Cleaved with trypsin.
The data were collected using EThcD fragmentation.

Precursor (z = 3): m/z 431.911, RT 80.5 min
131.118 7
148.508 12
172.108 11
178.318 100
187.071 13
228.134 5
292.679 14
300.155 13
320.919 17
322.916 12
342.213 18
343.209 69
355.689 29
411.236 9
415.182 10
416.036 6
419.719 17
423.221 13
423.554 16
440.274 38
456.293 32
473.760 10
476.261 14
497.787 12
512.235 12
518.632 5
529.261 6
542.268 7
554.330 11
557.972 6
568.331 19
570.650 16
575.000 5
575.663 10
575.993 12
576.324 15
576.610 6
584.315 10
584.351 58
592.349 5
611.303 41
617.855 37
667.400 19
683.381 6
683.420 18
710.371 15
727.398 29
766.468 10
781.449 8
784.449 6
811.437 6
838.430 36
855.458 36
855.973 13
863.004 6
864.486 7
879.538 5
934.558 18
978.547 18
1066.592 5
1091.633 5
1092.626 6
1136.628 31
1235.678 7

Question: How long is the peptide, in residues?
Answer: Residue count: 12.

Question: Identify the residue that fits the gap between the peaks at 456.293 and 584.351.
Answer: The spacing comes out at 128.058. That corresponds to glutamine (Q), residue mass 128.059.

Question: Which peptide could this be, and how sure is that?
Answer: ADLDPVVQIPAR
Conf.: 99%

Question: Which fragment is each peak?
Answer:
mz,ion
343.209,y3
172.108,y3^2
456.293,y4
584.351,y5
292.679,y5^2
683.420,y6
342.213,y6^2
879.538,y8
497.787,y9^2
554.330,y10^2
440.274,z4
568.331,z5
667.400,z6
766.468,z7
978.547,z9
1091.633,z10
187.071,b2
300.155,b3
415.182,b4
512.235,b5
611.303,b6
710.371,b7
838.430,b8
529.261,c5
727.398,c7
855.458,c8
1136.628,c11
228.134,VQ internal

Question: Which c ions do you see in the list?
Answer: c5, c7, c8 and c11.